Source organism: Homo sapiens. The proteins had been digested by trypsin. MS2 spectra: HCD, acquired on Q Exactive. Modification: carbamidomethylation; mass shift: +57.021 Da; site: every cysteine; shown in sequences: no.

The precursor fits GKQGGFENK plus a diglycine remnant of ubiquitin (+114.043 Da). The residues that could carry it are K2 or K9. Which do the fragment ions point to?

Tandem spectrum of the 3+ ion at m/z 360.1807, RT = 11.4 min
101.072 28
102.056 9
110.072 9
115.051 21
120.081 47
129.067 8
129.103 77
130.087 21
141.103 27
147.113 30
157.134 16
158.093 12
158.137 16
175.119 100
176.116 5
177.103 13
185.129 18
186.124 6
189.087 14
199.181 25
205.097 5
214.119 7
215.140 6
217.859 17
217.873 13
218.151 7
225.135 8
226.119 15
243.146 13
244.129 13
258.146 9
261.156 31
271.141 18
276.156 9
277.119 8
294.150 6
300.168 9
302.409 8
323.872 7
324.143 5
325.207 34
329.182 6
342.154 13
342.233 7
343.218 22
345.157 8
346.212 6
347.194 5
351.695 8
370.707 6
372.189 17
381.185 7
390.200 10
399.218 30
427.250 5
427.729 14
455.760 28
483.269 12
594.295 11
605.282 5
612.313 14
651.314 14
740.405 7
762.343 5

With the modification at K2, the peptide reads GK[+114.0429]QGGFENK. Agreement with y1 at 147.113, y3 at 390.200 and y5 at 594.295 is found for K2 but not for K9.

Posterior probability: 99%
Peak identities: 147.113 -> y1, 261.156 -> y2, 390.200 -> y3, 594.295 -> y5, 651.314 -> y6, 300.168 -> b2, 129.103 -> y1-H2O, 130.087 -> y1-NH3, 243.146 -> y2-H2O, 244.129 -> y2-NH3, 372.189 -> y3-H2O, 762.343 -> y7-NH3, 381.185 -> y7-H2O++, 101.072 -> imm. Q, 102.056 -> imm. E, 120.081 -> imm. F